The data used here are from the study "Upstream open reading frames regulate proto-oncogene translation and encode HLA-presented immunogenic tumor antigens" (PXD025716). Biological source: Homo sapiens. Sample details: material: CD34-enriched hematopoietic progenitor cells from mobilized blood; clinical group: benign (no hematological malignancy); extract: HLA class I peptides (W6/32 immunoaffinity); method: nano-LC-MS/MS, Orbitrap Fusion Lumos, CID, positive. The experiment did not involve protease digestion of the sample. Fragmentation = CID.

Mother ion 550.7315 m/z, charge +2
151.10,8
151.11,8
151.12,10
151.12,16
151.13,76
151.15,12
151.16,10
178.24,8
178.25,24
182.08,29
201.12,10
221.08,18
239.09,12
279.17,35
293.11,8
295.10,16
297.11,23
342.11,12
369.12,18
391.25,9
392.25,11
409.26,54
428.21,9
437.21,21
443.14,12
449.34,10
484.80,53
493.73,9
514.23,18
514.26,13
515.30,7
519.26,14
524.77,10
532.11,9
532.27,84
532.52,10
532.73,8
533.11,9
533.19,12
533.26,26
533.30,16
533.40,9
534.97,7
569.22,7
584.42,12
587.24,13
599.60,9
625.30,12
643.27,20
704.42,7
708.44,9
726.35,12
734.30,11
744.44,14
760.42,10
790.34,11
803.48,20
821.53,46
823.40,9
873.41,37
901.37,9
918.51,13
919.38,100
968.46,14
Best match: [-17.0265]-QPGTFEFEY, 99%
PTMs: cyclisation to pyroglutamate on the N-terminus
Theoretical neutral mass: 1099.4498 Da
Explained intensity: 19%
Backbone bonds with an ion: 5 of 8
Measured neutral mass: 1099.448 Da
Order taken from the database: Q1-T4
Peak annotations:
182.08  y1
293.11  y2-H2O
514.23  b5
569.22  y4-H2O
587.24  y4
643.27  b6
734.30  y5
790.34  b7
901.37  b8-H2O
919.38  b8